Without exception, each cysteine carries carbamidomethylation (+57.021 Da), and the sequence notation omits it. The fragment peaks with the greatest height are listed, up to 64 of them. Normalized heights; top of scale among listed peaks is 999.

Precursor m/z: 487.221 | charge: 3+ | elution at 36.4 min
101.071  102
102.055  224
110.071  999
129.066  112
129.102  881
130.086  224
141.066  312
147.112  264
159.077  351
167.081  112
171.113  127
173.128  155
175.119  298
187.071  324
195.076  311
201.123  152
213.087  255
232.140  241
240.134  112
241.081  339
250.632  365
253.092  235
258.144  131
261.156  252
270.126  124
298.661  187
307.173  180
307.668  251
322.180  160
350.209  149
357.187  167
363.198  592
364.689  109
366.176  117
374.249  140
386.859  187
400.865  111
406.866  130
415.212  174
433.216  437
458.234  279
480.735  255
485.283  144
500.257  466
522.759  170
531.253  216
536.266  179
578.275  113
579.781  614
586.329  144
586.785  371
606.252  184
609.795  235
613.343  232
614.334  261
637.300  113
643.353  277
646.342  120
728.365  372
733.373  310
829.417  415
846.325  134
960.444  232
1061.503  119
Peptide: ADDPTMGEGPDKAR
P(correct): 99%
PTMs: none; Elemental formula: C58H94N18O24S; Matched intensity: 26%; Bonds covered: 9 of 13; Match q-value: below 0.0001; From protein: Syntaxin-binding protein 1 (Stxbp1, O08599); Residues: 214-227; Protein's organism: Mus musculus; Residues the ladder does not order: A1-D2, G7-E8, P10-D11, K12-A13
Fragment assignments: 102.055 = immonium E | 159.077 = a2 | 175.119 = y1 | 187.071 = b2 | 322.180 = y6^2 | 374.249 = y3 | 386.859 = y11^3 | 415.212 = y8^2 | 480.735 = y9^2 | 531.253 = y10^2 | 579.781 = y11^2 | 586.329 = y5 | 637.300 = y12^2 | 643.353 = y6 | 829.417 = y8 | 960.444 = y9 | 1061.503 = y10
Likely also present: RAEKELSEQIEK (3+), giving 147.112 = y1 | 357.187 = b3 | 485.283 = b4 | 646.342 = y5 | 733.373 = y6

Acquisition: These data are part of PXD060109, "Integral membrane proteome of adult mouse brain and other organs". Sample origin: Mus musculus. The sample: genotype: wild type; material: forebrain; extract: integral membrane fraction (carbonate-extracted); time: adult. Peptides were produced with trypsin as the protease.